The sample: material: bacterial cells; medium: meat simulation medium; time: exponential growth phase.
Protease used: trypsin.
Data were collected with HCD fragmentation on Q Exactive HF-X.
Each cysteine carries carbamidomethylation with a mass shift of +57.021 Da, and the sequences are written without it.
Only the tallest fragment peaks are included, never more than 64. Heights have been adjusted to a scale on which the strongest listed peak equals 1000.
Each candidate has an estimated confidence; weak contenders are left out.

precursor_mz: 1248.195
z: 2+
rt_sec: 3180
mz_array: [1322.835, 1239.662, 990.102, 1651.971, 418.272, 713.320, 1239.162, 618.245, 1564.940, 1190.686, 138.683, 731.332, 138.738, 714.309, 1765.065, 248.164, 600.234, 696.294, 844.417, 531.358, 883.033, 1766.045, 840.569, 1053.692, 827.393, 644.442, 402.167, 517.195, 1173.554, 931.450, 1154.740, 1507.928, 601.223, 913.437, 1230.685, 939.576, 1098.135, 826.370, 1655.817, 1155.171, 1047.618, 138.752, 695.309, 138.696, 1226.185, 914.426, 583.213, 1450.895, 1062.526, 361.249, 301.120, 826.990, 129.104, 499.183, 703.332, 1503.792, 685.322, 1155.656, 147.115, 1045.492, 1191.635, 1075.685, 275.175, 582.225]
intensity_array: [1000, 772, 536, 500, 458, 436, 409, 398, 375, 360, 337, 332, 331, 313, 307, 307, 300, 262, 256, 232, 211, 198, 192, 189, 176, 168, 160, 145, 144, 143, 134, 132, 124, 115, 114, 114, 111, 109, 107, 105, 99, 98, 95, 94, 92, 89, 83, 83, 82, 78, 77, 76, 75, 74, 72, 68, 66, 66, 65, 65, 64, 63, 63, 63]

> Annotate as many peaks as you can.
147.115 = y1, 248.164 = y2, 361.249 = y3, 418.272 = y4, 531.358 = y5, 644.442 = y6, 840.569 = y8, 1053.692 = y10, 1154.740 = y11, 1322.835 = y13, 1450.895 = y14, 1507.928 = y15, 1564.940 = y16, 1651.971 = y17, 1765.065 = y18, 883.033 = y18++, 939.576 = y19++, 990.102 = y20++, 1047.618 = y21++, 1098.135 = y22++, 1155.171 = y23++, 1190.686 = y24++, 301.120 = b3, 402.167 = b4, 517.195 = b5, 618.245 = b6, 731.332 = b7, 844.417 = b8, 931.450 = b9, 1045.492 = b11, 1173.554 = b12, 1655.817 = b17, 129.104 = y1-H2O, 499.183 = b5-H2O, 600.234 = b6-H2O, 601.223 = b6-NH3, 713.320 = b7-H2O, 714.309 = b7-NH3, 827.393 = b8-NH3, 913.437 = b9-H2O, 914.426 = b9-NH3, 703.332 = a7

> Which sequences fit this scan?
DANTDTILSGGQPATGRPVLLGITK
Estimated confidence: 0.99
Alternative assignments: none found